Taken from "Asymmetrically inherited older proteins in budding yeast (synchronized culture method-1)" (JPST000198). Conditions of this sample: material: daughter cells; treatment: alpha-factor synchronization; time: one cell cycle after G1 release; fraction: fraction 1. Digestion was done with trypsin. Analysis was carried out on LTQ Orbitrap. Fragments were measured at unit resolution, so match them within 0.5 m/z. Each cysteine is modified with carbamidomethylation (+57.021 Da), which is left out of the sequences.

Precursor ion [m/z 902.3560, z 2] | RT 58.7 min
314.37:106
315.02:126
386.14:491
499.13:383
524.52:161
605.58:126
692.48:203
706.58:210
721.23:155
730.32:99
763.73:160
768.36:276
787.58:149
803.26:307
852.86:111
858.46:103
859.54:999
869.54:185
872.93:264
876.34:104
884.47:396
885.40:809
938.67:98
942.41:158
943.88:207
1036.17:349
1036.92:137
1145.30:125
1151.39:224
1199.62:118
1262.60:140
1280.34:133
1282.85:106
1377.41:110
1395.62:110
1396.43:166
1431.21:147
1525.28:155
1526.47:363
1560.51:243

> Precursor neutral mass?
That works out to 1802.697 Da: (m/z − 1.00728) × 2.

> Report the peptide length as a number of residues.
It has 15 residues.

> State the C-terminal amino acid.
Lysine, symbol K.

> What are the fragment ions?
692.48 is y6; 1036.17 is y9 +TNE; 1151.39 is y10 +D; 1280.34 is y11 +E; 1395.62 is y12 +D; 1526.47 is y13 +M; 763.73 is y13++; 768.36 is b6; 1199.62 is b10; 1560.51 is b13 +MTE

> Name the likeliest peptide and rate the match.
NYMDEDTNESMTEPK - 0.99

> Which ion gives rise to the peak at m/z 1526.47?
Assignment for m/z 1526.47: y13, i.e. the last 13 residues (MDEDTNESMTEPK), charge 1+.

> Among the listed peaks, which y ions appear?
y6, y9, y10, y11, y12 and y13.

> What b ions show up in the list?
b6, b10 and b13.